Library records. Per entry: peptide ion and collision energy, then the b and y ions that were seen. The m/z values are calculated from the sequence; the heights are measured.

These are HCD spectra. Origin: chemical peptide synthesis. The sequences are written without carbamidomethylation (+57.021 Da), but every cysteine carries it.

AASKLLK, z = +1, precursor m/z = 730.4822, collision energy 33
BEGIN PEAKS
mz:143.08 | int:60 | id:b2
mz:147.11 | int:110 | id:y1
mz:230.11 | int:40 | id:b3
mz:260.20 | int:100 | id:y2
mz:358.21 | int:320 | id:b4
mz:373.28 | int:210 | id:y3
mz:471.29 | int:999 | id:b5
mz:501.38 | int:80 | id:y4
mz:584.38 | int:450 | id:b6
mz:588.41 | int:120 | id:y5
mz:659.45 | int:40 | id:y6
END PEAKS

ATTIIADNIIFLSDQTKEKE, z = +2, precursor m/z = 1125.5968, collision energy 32
BEGIN PEAKS
mz:173.09 | int:60 | id:b2
mz:274.14 | int:390 | id:b3
mz:276.16 | int:210 | id:y2
mz:387.22 | int:999 | id:b4
mz:405.20 | int:190 | id:y3
mz:500.31 | int:350 | id:b5
mz:533.29 | int:250 | id:y4
mz:571.34 | int:110 | id:b6
mz:634.34 | int:260 | id:y5
mz:686.37 | int:90 | id:b7
mz:762.40 | int:280 | id:y6
mz:800.41 | int:200 | id:b8
mz:875.95 | int:100 | id:y15++
mz:877.43 | int:230 | id:y7
mz:913.50 | int:370 | id:b9
mz:932.49 | int:130 | id:y16++
mz:964.46 | int:599 | id:y8
mz:1026.58 | int:90 | id:b10
mz:1077.54 | int:589 | id:y9
mz:1224.61 | int:849 | id:y10
mz:1337.69 | int:879 | id:y11
mz:1450.78 | int:190 | id:y12
mz:1564.82 | int:270 | id:y13
mz:1679.85 | int:260 | id:y14
mz:1750.89 | int:589 | id:y15
mz:1863.97 | int:230 | id:y16
END PEAKS

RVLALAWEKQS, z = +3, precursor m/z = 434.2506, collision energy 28
BEGIN PEAKS
mz:106.05 | int:80 | id:y1
mz:234.11 | int:90 | id:y2
mz:256.18 | int:20 | id:b2
mz:277.19 | int:10 | id:b5++
mz:339.17 | int:130 | id:y5++
mz:362.20 | int:230 | id:y3
mz:369.26 | int:90 | id:b3
mz:374.68 | int:30 | id:y6++
mz:440.30 | int:999 | id:b4
mz:491.25 | int:280 | id:y4
mz:553.38 | int:959 | id:b5
mz:598.35 | int:40 | id:b10++
mz:624.42 | int:569 | id:b6
mz:677.33 | int:290 | id:y5
mz:748.36 | int:120 | id:y6
mz:810.50 | int:30 | id:b7
mz:939.54 | int:30 | id:b8
mz:1067.64 | int:20 | id:b9
END PEAKS

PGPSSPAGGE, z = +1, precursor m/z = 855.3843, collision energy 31
BEGIN PEAKS
mz:155.08 | int:80 | id:b2
mz:252.13 | int:50 | id:b3
mz:262.10 | int:30 | id:y3
mz:333.14 | int:40 | id:y4
mz:339.17 | int:50 | id:b4
mz:426.20 | int:250 | id:b5
mz:430.19 | int:999 | id:y5
mz:517.23 | int:250 | id:y6
mz:523.25 | int:40 | id:b6
mz:594.29 | int:110 | id:b7
mz:651.31 | int:40 | id:b8
mz:701.31 | int:390 | id:y8
mz:708.33 | int:40 | id:b9
mz:758.33 | int:190 | id:y9
END PEAKS

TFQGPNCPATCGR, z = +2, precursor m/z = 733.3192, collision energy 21
BEGIN PEAKS
mz:232.14 | int:50 | id:y2
mz:249.12 | int:120 | id:b2
mz:377.18 | int:210 | id:b3
mz:392.17 | int:60 | id:y3
mz:434.20 | int:120 | id:b4
mz:493.22 | int:110 | id:y4
mz:516.72 | int:150 | id:y9++
mz:545.23 | int:160 | id:y10++
mz:609.26 | int:999 | id:y11++
mz:661.31 | int:340 | id:y6
mz:682.80 | int:100 | id:y12++
mz:805.33 | int:100 | id:b7
mz:821.34 | int:100 | id:y7
mz:1032.43 | int:250 | id:y9
mz:1089.46 | int:699 | id:y10
mz:1217.52 | int:110 | id:y11
END PEAKS

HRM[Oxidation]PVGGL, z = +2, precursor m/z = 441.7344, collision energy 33
BEGIN PEAKS
mz:132.10 | int:999 | id:y1
mz:189.12 | int:569 | id:y2
mz:246.14 | int:260 | id:y3
mz:269.63 | int:390 | id:b4++
mz:294.17 | int:559 | id:b2
mz:319.17 | int:529 | id:b5++
mz:345.21 | int:70 | id:y4
mz:347.68 | int:380 | id:b6++
mz:376.19 | int:320 | id:b7++
mz:441.20 | int:470 | id:b3
mz:442.27 | int:509 | id:y5
mz:637.32 | int:130 | id:b5
mz:694.35 | int:200 | id:b6
mz:745.40 | int:240 | id:y7
mz:751.37 | int:270 | id:b7
END PEAKS